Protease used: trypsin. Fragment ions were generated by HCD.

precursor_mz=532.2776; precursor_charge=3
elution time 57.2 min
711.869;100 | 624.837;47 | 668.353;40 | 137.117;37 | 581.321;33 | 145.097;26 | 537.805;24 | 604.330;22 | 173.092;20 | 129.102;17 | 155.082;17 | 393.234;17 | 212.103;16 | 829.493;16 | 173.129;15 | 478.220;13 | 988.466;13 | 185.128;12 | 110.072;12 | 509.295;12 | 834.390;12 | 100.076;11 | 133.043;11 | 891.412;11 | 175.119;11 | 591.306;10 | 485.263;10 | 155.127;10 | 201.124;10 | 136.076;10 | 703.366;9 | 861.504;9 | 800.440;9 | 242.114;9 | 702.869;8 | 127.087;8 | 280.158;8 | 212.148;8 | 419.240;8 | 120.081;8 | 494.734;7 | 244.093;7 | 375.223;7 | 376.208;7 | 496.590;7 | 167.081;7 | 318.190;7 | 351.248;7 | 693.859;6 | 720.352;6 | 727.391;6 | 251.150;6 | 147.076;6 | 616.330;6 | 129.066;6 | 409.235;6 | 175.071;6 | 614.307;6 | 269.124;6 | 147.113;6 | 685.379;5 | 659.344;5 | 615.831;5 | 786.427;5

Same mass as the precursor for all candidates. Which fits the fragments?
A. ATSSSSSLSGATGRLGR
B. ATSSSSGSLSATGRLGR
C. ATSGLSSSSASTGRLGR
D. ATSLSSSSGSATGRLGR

It is B, ATSSSSGSLSATGRLGR.

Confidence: 0.99
Assigned peaks:
* 175.119 = y1
* 409.235 = y8++
* 509.295 = y10++
* 537.805 = y11++
* 581.321 = y12++
* 624.837 = y13++
* 668.353 = y14++
* 711.869 = y15++
* 173.092 = b2
* 800.440 = y8-NH3
* 615.831 = y13-H2O++
* 616.330 = y13-NH3++
* 659.344 = y14-H2O++
* 702.869 = y15-H2O++
* 155.082 = b2-H2O
* 242.114 = b3-H2O
* 145.097 = a2
* 147.076 = internal SS-CO
* 173.129 = internal SL-CO
* 175.071 = internal SS
* 201.124 = internal SL
* 703.366 = y15-H2O++ isotope